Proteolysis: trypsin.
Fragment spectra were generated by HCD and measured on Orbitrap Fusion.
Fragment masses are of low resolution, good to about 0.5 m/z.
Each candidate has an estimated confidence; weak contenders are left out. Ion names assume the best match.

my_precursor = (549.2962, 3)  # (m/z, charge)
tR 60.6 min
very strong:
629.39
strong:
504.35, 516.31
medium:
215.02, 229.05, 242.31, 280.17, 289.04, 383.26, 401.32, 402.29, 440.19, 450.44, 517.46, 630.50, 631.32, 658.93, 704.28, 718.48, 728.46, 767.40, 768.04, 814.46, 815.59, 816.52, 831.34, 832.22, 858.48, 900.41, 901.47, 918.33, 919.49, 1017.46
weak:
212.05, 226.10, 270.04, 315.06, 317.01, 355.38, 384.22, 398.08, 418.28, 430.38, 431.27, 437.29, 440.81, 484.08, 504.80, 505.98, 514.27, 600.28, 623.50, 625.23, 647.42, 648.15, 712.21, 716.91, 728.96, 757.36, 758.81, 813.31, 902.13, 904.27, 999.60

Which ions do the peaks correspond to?
383.26: y3-H2O | 401.32: y3 | 516.31: y4 | 517.46: y4 13C | 629.39: y5 | 630.50: y5 13C | 658.93: y12^2 | 728.46: y6 | 815.59: y7 | 816.52: y7 13C | 831.34: b8 | 900.41: b9-H2O | 918.33: b9 | 1017.46: b10 or y9

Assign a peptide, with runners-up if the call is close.
LTDKGNSDSVLDLLR
How sure: very high, 99%

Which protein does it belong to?
Mitochondrial transcription termination factor family protein (AN1_LOCUS5193, A0A654EK55), residues 64 to 78; it is shared, with other genes numbering 2.

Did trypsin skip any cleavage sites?
1: after K4.

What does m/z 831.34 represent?
The peak at m/z 831.34 is b8: the first 8 residues (LTDKGNSD), charge 1+.

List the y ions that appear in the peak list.
y3, y4, y5, y6, y7 and y12.